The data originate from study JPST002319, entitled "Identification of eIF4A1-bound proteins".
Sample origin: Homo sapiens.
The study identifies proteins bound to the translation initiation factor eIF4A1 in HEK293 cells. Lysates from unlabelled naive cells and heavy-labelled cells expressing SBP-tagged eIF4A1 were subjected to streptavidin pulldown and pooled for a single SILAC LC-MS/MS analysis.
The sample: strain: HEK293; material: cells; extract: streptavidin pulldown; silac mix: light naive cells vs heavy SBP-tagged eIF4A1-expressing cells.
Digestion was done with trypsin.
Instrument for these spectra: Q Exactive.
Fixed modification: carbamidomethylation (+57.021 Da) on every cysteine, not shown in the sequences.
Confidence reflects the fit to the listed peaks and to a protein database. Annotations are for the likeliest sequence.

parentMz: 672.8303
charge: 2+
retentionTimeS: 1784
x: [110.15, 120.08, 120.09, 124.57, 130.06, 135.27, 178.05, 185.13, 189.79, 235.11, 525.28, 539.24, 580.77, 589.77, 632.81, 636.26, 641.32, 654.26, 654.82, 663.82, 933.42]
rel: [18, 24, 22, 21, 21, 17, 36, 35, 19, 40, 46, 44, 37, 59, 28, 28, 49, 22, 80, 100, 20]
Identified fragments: {"185.13": "y1", "525.28": "y4", "539.24": "b5", "580.77": "b10(2+)", "589.77": "y10(2+)", "636.26": "b6-H2O", "654.26": "b6", "663.82": "precursor-H2O(2+)"}
Top hit: R(+10.01)GAEDDR(+10.01)GPWR(+10.01) [99%]
Elemental formula: C36[13C]18H83N9[15N]12O18; Theoretical neutral mass: 1343.6473 Da; Mass error: -0.9 ppm; Intensity explained: 48%; Bonds covered: 5 of 10; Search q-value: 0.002; Source protein: Eukaryotic translation initiation factor 3 subunit A (EIF3A, Q14152); Protein's organism: Homo sapiens; Precursor neutral mass: 1343.646 Da